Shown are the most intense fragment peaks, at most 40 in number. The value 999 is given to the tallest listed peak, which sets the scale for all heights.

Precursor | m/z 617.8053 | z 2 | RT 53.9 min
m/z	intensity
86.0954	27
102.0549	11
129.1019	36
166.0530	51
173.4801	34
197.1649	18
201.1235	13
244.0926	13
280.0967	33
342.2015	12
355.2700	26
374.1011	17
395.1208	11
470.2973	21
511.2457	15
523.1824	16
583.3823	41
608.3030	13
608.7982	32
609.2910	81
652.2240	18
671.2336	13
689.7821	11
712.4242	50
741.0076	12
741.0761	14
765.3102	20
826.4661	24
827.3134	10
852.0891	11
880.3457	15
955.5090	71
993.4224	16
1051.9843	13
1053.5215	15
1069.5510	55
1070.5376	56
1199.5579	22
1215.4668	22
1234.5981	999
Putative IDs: {"KLLDLENENM[Oxidation]": "confident, 99%"}
Calculated monoisotopic mass: 1233.5911 Da
Backbone bonds with an ion: 8 of 9
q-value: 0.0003
Organism: Homo sapiens
Fragment annotation: L/I immonium at 86.0954, E immonium at 102.0549, y1+ at 166.0530, y2+ at 280.0967, LLD internal at 342.2015, b3+ at 355.2700, b4+ at 470.2973, y4+ at 523.1824, b5+ at 583.3823, prec-H2O++ at 608.7982, prec-NH3++ at 609.2910, y5+ at 652.2240, b6+ at 712.4242, y6+ at 765.3102, b7+ at 826.4661, b8+ at 955.5090, y8+ at 993.4224, b9+ at 1069.5510, prec+ at 1234.5981

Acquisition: The sample was obtained from Homo sapiens. The analysis was done without digesting the sample with a protease. Instrument | Orbitrap Fusion.